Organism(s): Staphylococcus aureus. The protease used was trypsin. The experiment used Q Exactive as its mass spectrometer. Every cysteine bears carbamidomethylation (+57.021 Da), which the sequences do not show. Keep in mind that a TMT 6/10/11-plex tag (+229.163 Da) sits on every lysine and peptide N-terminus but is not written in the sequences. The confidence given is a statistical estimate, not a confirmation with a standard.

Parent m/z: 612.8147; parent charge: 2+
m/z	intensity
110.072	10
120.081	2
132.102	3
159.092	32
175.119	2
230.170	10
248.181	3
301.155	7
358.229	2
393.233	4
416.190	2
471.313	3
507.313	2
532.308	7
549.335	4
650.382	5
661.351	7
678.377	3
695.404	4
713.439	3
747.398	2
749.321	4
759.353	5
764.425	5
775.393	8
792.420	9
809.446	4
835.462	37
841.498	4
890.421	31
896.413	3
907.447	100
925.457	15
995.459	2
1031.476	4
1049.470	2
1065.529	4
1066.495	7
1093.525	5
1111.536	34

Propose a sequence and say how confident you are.
YRENDWL
P(correct): 99%
Other contenders: none found

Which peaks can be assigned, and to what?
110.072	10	unknown
120.081	2	unknown
132.102	3	y1
159.092	32	imm. W
175.119	2	unknown
230.170	10	intact tag
248.181	3	unknown
301.155	7	unknown
358.229	2	unknown
393.233	4	b1
416.190	2	unknown
471.313	3	unknown
507.313	2	unknown
532.308	7	b2-NH3
549.335	4	b2
650.382	5	a3
661.351	7	b3-NH3
678.377	3	b3
695.404	4	unknown
713.439	3	unknown
747.398	2	unknown
749.321	4	unknown
759.353	5	unknown
764.425	5	a4
775.393	8	b4-NH3
792.420	9	b4
809.446	4	unknown
835.462	37	unknown
841.498	4	unknown
890.421	31	b5-NH3
896.413	3	unknown
907.447	100	b5
925.457	15	unknown
995.459	2	unknown
1031.476	4	unknown
1049.470	2	unknown
1065.529	4	a6
1066.495	7	unknown
1093.525	5	b6
1111.536	34	unknown

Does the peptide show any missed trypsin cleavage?
1, located after R2.